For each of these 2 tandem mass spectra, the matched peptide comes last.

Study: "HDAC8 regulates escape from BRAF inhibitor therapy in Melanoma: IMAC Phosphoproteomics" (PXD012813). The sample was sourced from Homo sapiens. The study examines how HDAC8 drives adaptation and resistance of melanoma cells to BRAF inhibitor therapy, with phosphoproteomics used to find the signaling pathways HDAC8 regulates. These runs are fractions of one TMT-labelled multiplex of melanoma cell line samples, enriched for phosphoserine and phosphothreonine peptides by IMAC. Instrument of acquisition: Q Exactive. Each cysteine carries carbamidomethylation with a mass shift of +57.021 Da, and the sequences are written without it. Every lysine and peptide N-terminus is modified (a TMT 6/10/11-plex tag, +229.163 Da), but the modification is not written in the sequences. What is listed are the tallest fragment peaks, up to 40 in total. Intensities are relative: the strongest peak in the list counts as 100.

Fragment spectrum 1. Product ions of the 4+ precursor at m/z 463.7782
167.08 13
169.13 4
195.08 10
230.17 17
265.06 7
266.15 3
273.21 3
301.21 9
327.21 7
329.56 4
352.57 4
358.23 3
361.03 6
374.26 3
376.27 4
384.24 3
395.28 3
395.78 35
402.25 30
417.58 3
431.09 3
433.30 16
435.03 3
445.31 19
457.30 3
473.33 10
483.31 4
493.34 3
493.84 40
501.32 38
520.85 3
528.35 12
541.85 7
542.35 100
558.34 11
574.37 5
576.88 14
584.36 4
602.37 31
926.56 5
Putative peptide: ATVTPS(+79.97)PVKGK, near certain, 99%
Mods: phosphorylation on S6
Molecular formula: C72[13C]12H146N16[15N]3O24P
Matched intensity: 62%
From protein: Nuclear ubiquitous casein and cyclin-dependent kinase substrate 1 (NUCKS1, Q9H1E3)
Interpreted peaks: 493.84 -> y5 2+, 501.32 -> b3, 395.78 -> y3 2+, 602.37 -> b4, 402.25 -> b2, 445.31 -> y4 2+, 230.17 -> whole tag, 433.30 -> y2, 576.88 -> y7-H3PO4 2+, 528.35 -> y6-H3PO4 2+, 473.33 -> a3, 301.21 -> b1, 265.06 -> internal PS(+79.97), 574.37 -> a4, 584.36 -> b4-H2O, 329.56 -> y5 3+, 483.31 -> b3-H2O, 376.27 -> y1, 384.24 -> b2-H2O, 273.21 -> a1, 374.26 -> a2, 417.58 -> y7 3+

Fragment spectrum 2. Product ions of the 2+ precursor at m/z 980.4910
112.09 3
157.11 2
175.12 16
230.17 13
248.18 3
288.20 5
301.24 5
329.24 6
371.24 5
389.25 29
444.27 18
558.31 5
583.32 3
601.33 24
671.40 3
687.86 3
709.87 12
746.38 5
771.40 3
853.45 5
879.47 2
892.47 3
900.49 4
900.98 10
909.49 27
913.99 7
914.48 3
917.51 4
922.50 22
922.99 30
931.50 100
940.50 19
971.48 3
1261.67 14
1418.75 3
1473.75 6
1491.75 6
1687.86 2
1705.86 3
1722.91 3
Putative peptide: VDNLTYRTS(+79.97)PDTLR, very likely, 95%
Mods: phosphorylation on S9
Molecular formula: C78[13C]4H136N22[15N]O30P
Matched intensity: 63%
From protein: Serine/arginine-rich splicing factor 2 (SRSF2, Q01130)
Interpreted peaks: 931.50 -> parent-H3PO4 2+, 389.25 -> y3, 601.33 -> y5, 444.27 -> b2, 175.12 -> y1, 1261.67 -> b9-H3PO4, 230.17 -> whole tag, 709.87 -> y12-H3PO4 2+, 1473.75 -> b11-H3PO4, 329.24 -> b1, 558.31 -> b3, 288.20 -> y2, 371.24 -> y3-H2O, 301.24 -> a1, 1418.75 -> y12-H3PO4, 112.09 -> imm. R-NH3, 971.48 -> parent-H2O 2+, 583.32 -> y5-H2O, 771.40 -> y7-H3PO4, 157.11 -> y1-H2O